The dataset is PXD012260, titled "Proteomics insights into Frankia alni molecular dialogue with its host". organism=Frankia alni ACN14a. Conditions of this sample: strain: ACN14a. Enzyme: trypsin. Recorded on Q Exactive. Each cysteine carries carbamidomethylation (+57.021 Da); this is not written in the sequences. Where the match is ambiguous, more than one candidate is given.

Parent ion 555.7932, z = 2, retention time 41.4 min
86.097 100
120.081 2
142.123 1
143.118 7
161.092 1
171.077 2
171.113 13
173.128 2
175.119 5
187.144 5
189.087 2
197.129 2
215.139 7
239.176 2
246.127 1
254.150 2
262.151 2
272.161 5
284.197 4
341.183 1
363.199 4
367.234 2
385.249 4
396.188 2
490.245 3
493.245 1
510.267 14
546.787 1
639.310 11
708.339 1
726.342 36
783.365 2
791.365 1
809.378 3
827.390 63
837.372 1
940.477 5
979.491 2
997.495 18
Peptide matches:
#1 LGITSEFTSR (99%)
PTMs: none; Molecular formula: C48H79N13O17; Monoisotopic mass: 1109.5717 Da; Precursor mass error: +0.1 ppm; Explained intensity: 95%; Taxon: Frankia alni; Residues whose order the peaks leave open: none
Matched peaks: {"y1+": 175.119, "y2+": 262.151, "y3+": 363.199, "y4+": 510.267, "y5+": 639.310, "y6+": 726.342, "y7+": 827.390, "y8+": 940.477, "y9+": 997.495, "b2+": 171.113, "b3+": 284.197, "b4+": 385.249, "y4-NH3+": 493.245, "y7-H2O+": 809.378, "y9-H2O+": 979.491, "y9-H2O++": 490.245, "b4-H2O+": 367.234, "a2+": 143.118, "precursor-H2O++": 546.787, "int. TS-CO": 161.092, "int. TS-H2O": 171.077, "int. IT-CO": 187.144, "int. TS": 189.087, "int. IT-H2O": 197.129, "int. IT": 215.139, "int. GIT-H2O": 254.150, "int. GIT": 272.161, "immonium L/I": 86.097, "immonium F": 120.081}